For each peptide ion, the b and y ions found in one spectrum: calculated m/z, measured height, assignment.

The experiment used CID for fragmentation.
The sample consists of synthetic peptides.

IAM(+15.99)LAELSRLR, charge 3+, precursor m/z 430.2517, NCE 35
- 175.119  1 y1
- 185.128  10 b2
- 266.172  1 y4^2+
- 288.203  1 y2
- 322.714  5 y5^2+
- 332.164  4 b3
- 387.235  5 y6^2+
- 422.754  6 y7^2+
- 444.304  1 y3
- 445.248  1 b4
- 479.296  30 y8^2+
- 501.276  1 b9^2+
- 516.285  1 b5
- 531.336  1 y4
- 552.813  100 y9^2+
- 557.818  1 b10^2+
- 588.332  69 y10^2+
- 644.420  1 y5
- 645.328  1 b6
- 758.412  1 b7
- 773.463  1 y6
- 844.500  1 y7
- 845.444  1 b8
- 1001.545  1 b9

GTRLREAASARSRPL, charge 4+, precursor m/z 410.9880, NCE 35
- 132.102  1 y1
- 158.092  1 b3^2+
- 159.076  6 b2
- 193.132  1 y3^2+
- 195.459  1 b5^3+
- 210.134  2 y5^3+
- 214.634  1 b4^2+
- 229.155  27 y2
- 233.814  1 y6^3+
- 236.648  2 y4^2+
- 262.152  5 b7^3+
- 285.831  2 b8^3+
- 286.503  1 y8^3+
- 292.685  42 b5^2+
- 310.182  1 y9^3+
- 314.842  22 b9^3+
- 315.178  22 b3
- 338.521  4 b10^3+
- 350.217  12 y6^2+
- 353.196  7 y10^3+
- 357.206  30 b6^2+
- 385.256  33 y3
- 390.555  37 b11^3+
- 392.725  60 b7^2+
- 393.733  17 y7^2+
- 405.230  30 y11^3+
- 419.565  11 b12^3+
- 428.243  34 b8^2+
- 428.262  34 b4
- 429.251  51 y8^2+
- 442.925  100 y12^3+
- 464.770  93 y9^2+
- 471.599  74 b13^3+
- 471.759  74 b9^2+
- 472.288  98 y4
- 503.950  25 b14^3+
- 507.278  32 b10^2+
- 528.641  3 y14^3+
- 529.291  67 y10^2+
- 584.363  2 b5
- 585.329  1 b11^2+
- 607.342  2 y11^2+
- 628.845  3 b12^2+
- 663.884  1 y12^2+
- 699.426  1 y6
- 713.405  1 b6
- 784.442  1 b7
- 786.458  1 y7
- 855.480  1 b8
- 928.532  1 y9
- 1013.549  1 b10

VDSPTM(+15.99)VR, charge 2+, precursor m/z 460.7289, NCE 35
- 175.119  16 y1
- 215.103  29 b2
- 261.639  2 y4^2+
- 274.187  21 y2
- 302.135  31 b3
- 310.165  15 y5^2+
- 353.681  100 y6^2+
- 399.187  7 b4
- 411.195  8 y7^2+
- 421.223  15 y3
- 500.235  3 b5
- 522.270  11 y4
- 619.323  72 y5
- 647.271  8 b6
- 706.355  62 y6
- 746.339  7 b7
- 821.382  8 y7

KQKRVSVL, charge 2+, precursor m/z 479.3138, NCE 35
- 231.170  2 y2
- 257.161  4 b2
- 318.202  1 y3
- 320.716  2 b5^2+
- 351.237  2 y6^2+
- 364.232  7 b6^2+
- 413.767  100 b7^2+
- 415.266  33 y7^2+
- 417.271  1 y4
- 541.357  3 b4
- 573.372  9 y5
- 640.425  4 b5
- 701.467  36 y6
- 727.457  3 b6
- 826.526  4 b7
- 829.525  52 y7

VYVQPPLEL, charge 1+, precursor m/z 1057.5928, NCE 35
- 362.207  1 b3
- 374.229  1 y3
- 471.281  4 y4
- 490.266  1 b4
- 568.334  100 y5
- 587.319  2 b5
- 684.372  1 b6
- 696.393  8 y6
- 795.461  3 y7
- 797.456  8 b7
- 926.498  37 b8
- 958.524  1 y8